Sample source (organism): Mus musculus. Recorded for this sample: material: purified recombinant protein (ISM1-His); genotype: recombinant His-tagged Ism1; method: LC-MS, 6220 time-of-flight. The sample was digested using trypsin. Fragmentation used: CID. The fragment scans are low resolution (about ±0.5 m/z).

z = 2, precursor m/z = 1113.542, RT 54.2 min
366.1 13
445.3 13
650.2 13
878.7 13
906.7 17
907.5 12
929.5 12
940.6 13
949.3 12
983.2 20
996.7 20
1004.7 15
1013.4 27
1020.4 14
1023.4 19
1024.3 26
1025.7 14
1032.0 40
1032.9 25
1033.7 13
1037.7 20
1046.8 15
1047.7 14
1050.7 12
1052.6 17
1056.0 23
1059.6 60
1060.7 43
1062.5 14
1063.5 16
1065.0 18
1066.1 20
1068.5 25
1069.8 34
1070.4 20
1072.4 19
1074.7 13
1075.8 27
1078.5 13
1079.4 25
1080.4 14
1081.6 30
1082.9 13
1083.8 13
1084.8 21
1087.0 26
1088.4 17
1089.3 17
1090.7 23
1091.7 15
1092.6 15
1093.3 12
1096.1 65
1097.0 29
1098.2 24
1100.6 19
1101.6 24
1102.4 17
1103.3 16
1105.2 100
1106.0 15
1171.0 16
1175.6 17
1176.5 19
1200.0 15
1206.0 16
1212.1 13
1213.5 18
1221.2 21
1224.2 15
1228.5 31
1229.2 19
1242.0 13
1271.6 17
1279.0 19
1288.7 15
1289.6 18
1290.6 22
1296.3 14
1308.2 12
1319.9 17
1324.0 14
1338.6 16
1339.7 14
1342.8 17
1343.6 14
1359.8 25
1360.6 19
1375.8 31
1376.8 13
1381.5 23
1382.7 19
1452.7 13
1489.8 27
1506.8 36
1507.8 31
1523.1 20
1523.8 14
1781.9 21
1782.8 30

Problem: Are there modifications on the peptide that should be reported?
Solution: No modifications to list.

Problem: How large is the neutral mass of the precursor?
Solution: By the relation M = (m/z − 1.00728) × 2, M is 2225.069 Da.

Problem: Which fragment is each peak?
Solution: 445.3 = y4, 949.3 = y16^2+, 1052.6 = b10, 1059.6 = y9, 1060.7 = y9 M+1, 1271.6 = y11-NH3, 1288.7 = y11, 1359.8 = y12, 1360.6 = y12 M+1, 1452.7 = b13, 1506.8 = y13, 1507.8 = y13 M+1, 1781.9 = b16

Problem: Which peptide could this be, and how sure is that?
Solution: SNGAYNIFANDRESIENLAK
Probability: 99%
Alternative assignments: none close

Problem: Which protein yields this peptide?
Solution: Nidogen-1 (Nid1, P10493), residues 232 to 251.

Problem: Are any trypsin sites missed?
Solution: Uncut after R12; total 1.

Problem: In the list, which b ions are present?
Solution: b10, b13 and b16.